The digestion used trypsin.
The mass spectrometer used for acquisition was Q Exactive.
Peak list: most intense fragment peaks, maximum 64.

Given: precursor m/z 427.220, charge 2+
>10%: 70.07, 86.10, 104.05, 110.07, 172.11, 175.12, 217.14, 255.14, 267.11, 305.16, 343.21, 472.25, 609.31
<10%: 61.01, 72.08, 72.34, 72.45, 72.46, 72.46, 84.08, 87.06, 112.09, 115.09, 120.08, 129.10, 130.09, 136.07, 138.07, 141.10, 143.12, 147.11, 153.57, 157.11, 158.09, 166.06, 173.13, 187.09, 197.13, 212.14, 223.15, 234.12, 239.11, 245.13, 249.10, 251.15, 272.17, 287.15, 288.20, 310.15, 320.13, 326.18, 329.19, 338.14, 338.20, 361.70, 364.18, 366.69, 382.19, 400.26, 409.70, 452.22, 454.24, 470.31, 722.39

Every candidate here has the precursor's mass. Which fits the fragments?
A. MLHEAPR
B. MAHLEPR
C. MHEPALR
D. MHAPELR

Answer: A (MLHEAPR). b and y ions matched in the spectrum: 10 for A, 5 for B, 4 for C and 4 for D.

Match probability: 99%
Peak labels: Imm-P (70.07) | Imm-L/I (86.10) | Imm-M (104.05) | Imm-H (110.07) | Imm-R-NH3 (112.09) | y1-H2O (157.11) | y1-NH3 (158.09) | y1 (175.12) | a2 (217.14) | int(LH-CO) (223.15) | int(HE-CO) (239.11) | b2 (245.13) | int(HE-H2O) (249.10) | int(LH) (251.15) | y2-NH3 (255.14) | int(HE) (267.11) | y2 (272.17) | y5^2+ (305.16) | int(HEA-H2O) (320.13) | y3-NH3 (326.18) | int(HEA) (338.14) | y3 (343.21) | y6^2+ (361.70) | b3-H2O (364.18) | b3 (382.19) | y4-H2O (454.24) | y4 (472.25) | y5 (609.31) | y6 (722.39)